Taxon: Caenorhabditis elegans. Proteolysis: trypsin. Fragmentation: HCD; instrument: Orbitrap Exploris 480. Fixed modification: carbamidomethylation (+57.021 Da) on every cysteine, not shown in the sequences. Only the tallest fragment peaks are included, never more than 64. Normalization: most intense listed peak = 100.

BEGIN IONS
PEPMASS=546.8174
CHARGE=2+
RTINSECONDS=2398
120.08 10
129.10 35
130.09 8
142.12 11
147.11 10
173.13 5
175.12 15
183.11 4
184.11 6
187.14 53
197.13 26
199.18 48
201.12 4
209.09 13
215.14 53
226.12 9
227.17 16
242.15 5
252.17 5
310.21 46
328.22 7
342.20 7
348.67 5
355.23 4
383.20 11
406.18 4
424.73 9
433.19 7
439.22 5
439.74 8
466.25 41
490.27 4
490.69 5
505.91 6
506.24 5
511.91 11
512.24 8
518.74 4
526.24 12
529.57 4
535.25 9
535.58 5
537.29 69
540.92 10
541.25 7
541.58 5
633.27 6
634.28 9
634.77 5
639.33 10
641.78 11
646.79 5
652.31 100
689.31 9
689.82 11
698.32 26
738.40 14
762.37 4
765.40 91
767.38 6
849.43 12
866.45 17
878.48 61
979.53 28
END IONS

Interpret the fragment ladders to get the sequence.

The neutral mass is 1091.620 Da for the 2+ precursor at m/z 546.8174.

y series, C-terminal end first, starting from the mass of water plus a proton (19.018):
y1 147.11: +128.09 = K
y3 439.22: +292.11 = tentatively E + Y, order unknown
y4 526.24: +87.02 = S
y5 639.33: +113.09 = L/I
y6 738.40: +99.07 = V
y7 866.45: +128.05 = Q
y8 979.53: +113.08 = L/I
From the final y ion to the whole peptide (MH+): 113.10 = L/I

Reading the b ions from the N-terminus, with a proton (1.007) as the start:
b2 227.17: +226.16 = perhaps L/I + L/I
b3 355.23: +128.06 = Q

From these steps alone: LLQVLS{292.11}K. L stands for leucine or isoleucine, which have the same mass.

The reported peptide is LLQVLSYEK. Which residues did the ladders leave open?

The gap of 292.11 is YE, calculated 292.106.
Calculated mass 1091.623 Da; observed 1091.620 Da.

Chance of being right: 0.99
Annotated peaks: y1 147.11; y3 439.22; y4 526.24; y5 639.33; y6 738.40; y7 866.45; y8 979.53; y8++ 490.27; b2 227.17; b3 355.23; y1-H2O 129.10; y1-NH3 130.09; y7-NH3 849.43; y7-H2O++ 424.73; a2 199.18